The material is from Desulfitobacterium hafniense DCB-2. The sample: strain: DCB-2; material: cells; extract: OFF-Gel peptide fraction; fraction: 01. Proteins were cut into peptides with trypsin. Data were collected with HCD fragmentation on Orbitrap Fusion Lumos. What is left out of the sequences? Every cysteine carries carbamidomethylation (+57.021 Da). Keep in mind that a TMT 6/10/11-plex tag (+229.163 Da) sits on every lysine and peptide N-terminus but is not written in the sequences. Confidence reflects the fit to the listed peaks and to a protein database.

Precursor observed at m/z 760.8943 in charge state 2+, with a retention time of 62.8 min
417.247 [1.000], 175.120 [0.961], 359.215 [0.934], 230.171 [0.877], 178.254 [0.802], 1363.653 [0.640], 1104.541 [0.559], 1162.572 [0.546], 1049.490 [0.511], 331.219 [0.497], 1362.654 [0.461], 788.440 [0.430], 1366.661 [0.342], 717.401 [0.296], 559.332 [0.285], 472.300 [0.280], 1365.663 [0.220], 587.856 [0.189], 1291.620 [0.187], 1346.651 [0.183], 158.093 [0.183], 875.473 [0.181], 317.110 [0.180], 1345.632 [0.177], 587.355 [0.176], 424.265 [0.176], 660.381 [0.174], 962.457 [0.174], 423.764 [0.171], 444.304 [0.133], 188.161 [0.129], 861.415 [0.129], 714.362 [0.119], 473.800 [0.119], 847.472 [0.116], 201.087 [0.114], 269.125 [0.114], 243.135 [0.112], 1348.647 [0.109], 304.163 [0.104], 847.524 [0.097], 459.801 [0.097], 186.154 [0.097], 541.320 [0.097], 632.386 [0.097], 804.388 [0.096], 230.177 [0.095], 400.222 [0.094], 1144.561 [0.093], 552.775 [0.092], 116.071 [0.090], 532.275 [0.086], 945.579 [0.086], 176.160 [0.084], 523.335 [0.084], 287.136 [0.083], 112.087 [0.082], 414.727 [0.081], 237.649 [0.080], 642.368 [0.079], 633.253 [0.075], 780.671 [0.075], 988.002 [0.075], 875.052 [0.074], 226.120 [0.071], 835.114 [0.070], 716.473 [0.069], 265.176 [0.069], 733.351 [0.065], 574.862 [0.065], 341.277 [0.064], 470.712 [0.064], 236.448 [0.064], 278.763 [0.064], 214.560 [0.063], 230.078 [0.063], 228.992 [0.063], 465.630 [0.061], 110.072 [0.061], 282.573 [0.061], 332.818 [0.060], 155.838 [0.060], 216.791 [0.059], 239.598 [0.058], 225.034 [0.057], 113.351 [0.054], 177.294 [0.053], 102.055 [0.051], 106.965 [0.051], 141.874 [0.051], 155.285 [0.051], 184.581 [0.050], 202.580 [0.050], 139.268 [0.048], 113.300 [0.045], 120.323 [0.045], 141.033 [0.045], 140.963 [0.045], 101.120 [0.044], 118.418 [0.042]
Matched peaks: 102.055 immonium E, 112.087 immonium R-NH3, 158.093 y1-NH3, 175.120 y1, 230.078 int ND, 230.171 cleaved tag, 243.135 int LE, 287.136 y2-NH3, 304.163 y2, 317.110 int SND, 331.219 a1, 359.215 b1, 400.222 y3-NH3, 417.247 y3, 444.304 a2, 472.300 b2, 532.275 y4, 541.320 b3-H2O, 559.332 b3, 632.386 a4, 642.368 b4-H2O, 660.381 b4, 717.401 b5, 733.351 y6, 788.440 b6, 804.388 y7, 847.472 a7, 861.415 y8, 875.473 b7, 962.457 y9, 1049.490 y10, 1104.541 b9, 1144.561 y11-H2O, 1162.572 y11
Peptide candidates:
1. EISTGASNDLER - 0.99
Mass error: +3.9 ppm
Share of listed intensity explained: 56%
Cleavages seen: 11 of 11
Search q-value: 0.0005
From protein: ATP-dependent zinc metalloprotease FtsH (ftsH, B8FZD0)
Taxon: Desulfitobacterium hafniense
Measured neutral mass: 1519.774 Da
Cleavage: one end was not made by the enzyme
Order not shown by the fragments: none